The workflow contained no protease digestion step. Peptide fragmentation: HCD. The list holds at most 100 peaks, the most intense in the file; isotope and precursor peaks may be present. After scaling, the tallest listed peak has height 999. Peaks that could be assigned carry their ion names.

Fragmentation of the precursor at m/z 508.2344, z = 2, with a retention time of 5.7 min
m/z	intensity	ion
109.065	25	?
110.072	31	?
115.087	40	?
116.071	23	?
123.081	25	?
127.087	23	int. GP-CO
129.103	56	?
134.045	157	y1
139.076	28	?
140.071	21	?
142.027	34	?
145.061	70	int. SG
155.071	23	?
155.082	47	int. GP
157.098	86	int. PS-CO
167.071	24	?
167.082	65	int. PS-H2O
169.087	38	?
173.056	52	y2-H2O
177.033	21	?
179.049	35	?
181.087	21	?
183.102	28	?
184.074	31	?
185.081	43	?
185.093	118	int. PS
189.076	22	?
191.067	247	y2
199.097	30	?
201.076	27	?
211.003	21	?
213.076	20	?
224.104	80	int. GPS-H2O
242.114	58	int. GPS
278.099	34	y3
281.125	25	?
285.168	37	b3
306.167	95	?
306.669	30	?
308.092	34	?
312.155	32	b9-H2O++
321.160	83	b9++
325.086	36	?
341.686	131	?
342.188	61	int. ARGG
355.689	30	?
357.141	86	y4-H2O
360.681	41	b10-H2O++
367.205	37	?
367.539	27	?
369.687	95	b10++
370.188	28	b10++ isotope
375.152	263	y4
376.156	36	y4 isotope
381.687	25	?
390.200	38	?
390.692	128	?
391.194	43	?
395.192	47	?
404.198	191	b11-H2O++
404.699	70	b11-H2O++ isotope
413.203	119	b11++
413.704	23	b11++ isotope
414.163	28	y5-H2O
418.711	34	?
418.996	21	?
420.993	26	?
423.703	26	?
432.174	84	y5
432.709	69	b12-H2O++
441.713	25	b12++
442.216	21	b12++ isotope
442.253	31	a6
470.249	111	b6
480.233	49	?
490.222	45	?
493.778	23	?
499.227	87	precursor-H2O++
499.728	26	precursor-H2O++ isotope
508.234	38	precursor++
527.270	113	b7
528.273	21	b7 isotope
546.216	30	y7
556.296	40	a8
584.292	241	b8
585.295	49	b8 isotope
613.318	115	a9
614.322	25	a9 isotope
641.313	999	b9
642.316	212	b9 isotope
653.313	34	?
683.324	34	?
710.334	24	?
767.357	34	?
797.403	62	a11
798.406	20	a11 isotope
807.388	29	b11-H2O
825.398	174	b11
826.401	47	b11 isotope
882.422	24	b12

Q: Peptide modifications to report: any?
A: Modifications to report: none.

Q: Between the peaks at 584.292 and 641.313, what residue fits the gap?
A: The residue mass of glycine (G) is 57.021, which matches the gap of 57.021.

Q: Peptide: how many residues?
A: Residue count: 13.

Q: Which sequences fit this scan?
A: GARGGAGGGPSGD
Confidence: 0.99

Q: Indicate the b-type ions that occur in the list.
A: b3, b6, b7, b8, b9, b10, b11 and b12.

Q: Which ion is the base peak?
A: m/z 641.313: b9, the first 9 residues (GARGGAGGG), charge 1+.